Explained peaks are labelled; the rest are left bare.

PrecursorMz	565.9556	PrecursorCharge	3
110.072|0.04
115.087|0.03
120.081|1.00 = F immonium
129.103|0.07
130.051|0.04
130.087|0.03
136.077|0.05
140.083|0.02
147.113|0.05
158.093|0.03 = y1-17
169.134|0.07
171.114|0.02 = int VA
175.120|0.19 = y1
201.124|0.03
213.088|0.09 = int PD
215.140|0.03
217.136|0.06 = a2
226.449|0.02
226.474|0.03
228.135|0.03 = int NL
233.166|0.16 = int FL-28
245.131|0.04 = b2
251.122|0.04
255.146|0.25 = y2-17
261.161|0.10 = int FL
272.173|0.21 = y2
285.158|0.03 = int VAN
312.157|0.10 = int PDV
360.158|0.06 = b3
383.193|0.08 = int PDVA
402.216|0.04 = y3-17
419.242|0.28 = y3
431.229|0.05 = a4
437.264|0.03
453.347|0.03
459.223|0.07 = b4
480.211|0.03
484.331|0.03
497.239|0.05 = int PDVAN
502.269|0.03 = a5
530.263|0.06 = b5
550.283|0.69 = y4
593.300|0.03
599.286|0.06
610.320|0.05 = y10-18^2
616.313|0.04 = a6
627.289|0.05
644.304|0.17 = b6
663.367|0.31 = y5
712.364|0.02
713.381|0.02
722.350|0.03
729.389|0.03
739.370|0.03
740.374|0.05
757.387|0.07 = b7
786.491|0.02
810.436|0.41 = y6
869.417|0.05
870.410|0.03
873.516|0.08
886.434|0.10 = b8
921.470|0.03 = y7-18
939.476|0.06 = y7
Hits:
#1 FPDVANLEFLMFPR, probability 99%
PTMs: none
Chemical formula: C81H118N18O20S
Mass error: -2.4 ppm
Explained intensity: 81%
Cleavages seen: 12 of 13
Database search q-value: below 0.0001
Order not fixed by the main ion series: F1-P2

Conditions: For digestion, trypsin was used. Fragmentation by HCD.